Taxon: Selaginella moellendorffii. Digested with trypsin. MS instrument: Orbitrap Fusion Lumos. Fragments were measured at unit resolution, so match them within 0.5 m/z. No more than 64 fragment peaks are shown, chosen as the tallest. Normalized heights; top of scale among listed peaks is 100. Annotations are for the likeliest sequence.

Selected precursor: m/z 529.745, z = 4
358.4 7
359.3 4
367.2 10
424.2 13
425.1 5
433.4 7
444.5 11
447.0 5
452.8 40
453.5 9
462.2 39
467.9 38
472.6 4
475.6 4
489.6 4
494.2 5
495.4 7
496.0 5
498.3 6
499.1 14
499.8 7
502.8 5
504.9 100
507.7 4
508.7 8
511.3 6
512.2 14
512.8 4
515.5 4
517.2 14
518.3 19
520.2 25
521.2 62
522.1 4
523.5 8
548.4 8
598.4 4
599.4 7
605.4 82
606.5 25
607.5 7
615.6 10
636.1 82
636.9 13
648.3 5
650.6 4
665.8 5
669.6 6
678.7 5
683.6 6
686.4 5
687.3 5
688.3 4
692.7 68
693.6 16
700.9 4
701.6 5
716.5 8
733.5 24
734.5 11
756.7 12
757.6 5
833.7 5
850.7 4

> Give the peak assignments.
605.4: y5; 733.5: y6; 367.2: y6(2+); 615.6: y11(2+); 444.5: b8(2+); 521.2: b10(2+); 636.1: b12(2+); 692.7: b13(2+); 462.2: b13(3+); 756.7: b14(2+); 504.9: b14(3+); 512.2: b10-18(2+); 606.5: y5+i; 734.5: y6+i

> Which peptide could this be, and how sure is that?
HGHALYAHPGDNLQGDEER - high

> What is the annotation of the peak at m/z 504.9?
For m/z 504.9, the assignment is b14(3+): the first 14 residues (HGHALYAHPGDNLQ), charge 3+.